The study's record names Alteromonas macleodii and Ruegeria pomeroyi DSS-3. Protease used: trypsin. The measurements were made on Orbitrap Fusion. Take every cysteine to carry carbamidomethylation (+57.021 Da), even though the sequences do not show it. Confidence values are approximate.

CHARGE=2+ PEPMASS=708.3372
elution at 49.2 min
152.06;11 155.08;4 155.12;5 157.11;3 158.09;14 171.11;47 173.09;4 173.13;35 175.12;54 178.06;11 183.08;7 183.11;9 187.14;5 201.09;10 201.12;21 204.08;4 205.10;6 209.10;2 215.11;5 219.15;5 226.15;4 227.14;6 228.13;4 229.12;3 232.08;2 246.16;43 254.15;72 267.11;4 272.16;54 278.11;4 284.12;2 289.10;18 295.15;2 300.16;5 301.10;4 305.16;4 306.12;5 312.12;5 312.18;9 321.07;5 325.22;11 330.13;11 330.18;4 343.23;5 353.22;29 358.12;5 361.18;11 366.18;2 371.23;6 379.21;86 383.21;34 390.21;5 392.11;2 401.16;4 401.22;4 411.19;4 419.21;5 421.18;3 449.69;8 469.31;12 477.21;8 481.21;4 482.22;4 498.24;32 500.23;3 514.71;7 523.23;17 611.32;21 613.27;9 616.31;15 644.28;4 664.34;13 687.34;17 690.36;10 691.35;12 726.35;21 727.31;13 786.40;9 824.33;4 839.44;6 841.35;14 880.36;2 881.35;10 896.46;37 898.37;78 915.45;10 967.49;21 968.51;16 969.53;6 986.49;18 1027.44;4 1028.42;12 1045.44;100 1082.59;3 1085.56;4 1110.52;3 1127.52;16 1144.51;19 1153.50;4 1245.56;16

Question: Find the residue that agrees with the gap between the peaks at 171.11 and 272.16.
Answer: With a residue mass of 101.05, threonine (T) matches the gap of 101.05.

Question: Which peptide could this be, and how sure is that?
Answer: AVTVFGNNDDAHR (0.99)

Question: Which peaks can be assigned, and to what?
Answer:
m/z 175.12: y1+
m/z 312.18: y2+
m/z 383.21: y3+
m/z 498.24: y4+
m/z 613.27: y5+
m/z 727.31: y6+
m/z 841.35: y7+
m/z 421.18: y7++
m/z 898.37: y8+
m/z 449.69: y8++
m/z 1045.44: y9+
m/z 523.23: y9++
m/z 1144.51: y10+
m/z 1245.56: y11+
m/z 171.11: b2+
m/z 272.16: b3+
m/z 371.23: b4+
m/z 157.11: y1-H2O+
m/z 158.09: y1-NH3+
m/z 295.15: y2-NH3+
m/z 481.21: y4-NH3+
m/z 824.33: y7-NH3+
m/z 880.36: y8-H2O+
m/z 881.35: y8-NH3+
m/z 1027.44: y9-H2O+
m/z 1028.42: y9-NH3+
m/z 514.71: y9-NH3++
m/z 254.15: b3-H2O+
m/z 353.22: b4-H2O+
m/z 343.23: a4+
m/z 173.13: int VT-CO
m/z 183.11: int VT-H2O
m/z 201.12: int VT
m/z 205.10: int FG
m/z 209.10: int AH
Likely also present: EAEVAEVAPESGAR, charge 2, m/z 707.84; its peaks: b2+ 201.09, y2+ 246.16, b3+ 330.13, y4+ 390.21, b5+ 500.23, y6+ 616.31, y7+ 687.34, y9+ 915.45, y10+ 986.49, y11+ 1085.56